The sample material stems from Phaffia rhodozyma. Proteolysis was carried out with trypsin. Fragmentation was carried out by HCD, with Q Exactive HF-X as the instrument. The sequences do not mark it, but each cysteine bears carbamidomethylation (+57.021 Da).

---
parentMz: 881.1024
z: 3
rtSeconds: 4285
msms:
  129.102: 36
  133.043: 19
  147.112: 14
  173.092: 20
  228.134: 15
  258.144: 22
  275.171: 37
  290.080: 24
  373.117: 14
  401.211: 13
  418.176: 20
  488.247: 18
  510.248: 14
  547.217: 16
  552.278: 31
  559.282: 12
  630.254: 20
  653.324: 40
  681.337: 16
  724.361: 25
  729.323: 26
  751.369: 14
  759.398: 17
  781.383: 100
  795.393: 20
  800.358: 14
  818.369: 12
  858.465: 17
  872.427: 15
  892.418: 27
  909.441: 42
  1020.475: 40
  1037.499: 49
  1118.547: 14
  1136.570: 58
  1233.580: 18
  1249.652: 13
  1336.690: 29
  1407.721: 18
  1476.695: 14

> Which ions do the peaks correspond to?
147.112 -> y1 +K; 275.171 -> y3 +GA; 552.278 -> y6 +GGY; 653.324 -> y7 +T; 724.361 -> y8 +A; 781.383 -> y9 +G; 909.441 -> y10 +Q; 1037.499 -> y11 +Q; 1136.570 -> y12 +V; 1249.652 -> y13 +I; 1336.690 -> y14 +S; 1407.721 -> y15 +A; 795.393 -> y23^3; 258.144 -> b3 +SGL; 418.176 -> b4 +C; 547.217 -> b5 +E; 818.369 -> b8 +TVA; 129.102 -> y1-18; 892.418 -> y10-17; 1020.475 -> y11-17; 510.248 -> y11-18^2; 1118.547 -> y12-18; 630.254 -> b6-18; 729.323 -> b7-18; 800.358 -> b8-18; 173.092 -> int. AT; 228.134 -> int. VQ; 290.080 -> int. CE; 401.211 -> int. SK(gg)A; 488.247 -> int. ASSK(gg); 133.043 -> imm(C(cam))

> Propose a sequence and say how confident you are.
{"SGLCETVASSK(gg)ASIVQQGATGGYGAK": "near certain, 99%"}